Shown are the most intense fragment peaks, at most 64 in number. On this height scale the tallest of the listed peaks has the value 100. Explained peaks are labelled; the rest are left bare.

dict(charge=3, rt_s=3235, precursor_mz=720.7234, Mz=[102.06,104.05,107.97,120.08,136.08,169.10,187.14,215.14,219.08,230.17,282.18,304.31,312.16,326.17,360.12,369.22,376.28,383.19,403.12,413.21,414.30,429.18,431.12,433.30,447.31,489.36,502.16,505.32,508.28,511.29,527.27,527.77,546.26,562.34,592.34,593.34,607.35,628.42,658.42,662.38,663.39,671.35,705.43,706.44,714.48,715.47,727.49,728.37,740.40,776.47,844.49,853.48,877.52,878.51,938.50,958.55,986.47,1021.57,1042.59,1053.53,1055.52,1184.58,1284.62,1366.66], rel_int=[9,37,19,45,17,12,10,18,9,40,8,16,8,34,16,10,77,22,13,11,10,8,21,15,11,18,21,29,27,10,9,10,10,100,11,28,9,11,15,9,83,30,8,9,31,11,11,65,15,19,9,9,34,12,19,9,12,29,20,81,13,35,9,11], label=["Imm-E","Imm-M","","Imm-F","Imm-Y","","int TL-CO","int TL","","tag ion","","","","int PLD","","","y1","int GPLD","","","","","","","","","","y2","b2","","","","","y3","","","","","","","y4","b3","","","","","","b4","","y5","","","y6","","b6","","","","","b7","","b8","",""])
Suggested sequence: [TMT6plex]-FMYGPLDMVTLTGEK[TMT6plex] (very strong)
Precursor error: +3.3 ppm
Explained intensity: 59%
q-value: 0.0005
Protein match: Phosphatidylinositol transfer protein, membrane-associated 2 (Pitpnm2, A0A8I6AUE0)
Organism: Rattus norvegicus
Precursor neutral mass: 2159.148 Da
Residues whose order the peaks leave open: F1-M2, P5-L6

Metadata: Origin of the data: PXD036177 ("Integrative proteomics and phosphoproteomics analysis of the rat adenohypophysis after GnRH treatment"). Organism of origin: Rattus norvegicus. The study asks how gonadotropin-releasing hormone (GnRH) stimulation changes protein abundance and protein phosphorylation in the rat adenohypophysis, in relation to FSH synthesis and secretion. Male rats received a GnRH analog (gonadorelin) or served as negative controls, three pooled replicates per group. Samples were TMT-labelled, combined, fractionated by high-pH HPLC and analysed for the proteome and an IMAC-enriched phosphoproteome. Experimental condition: material: adenohypophysis; multiplexed conditions: negative control and GnRH (gonadorelin) treated. Proteins were proteolysed with trypsin. Measured on Q Exactive HF (HCD).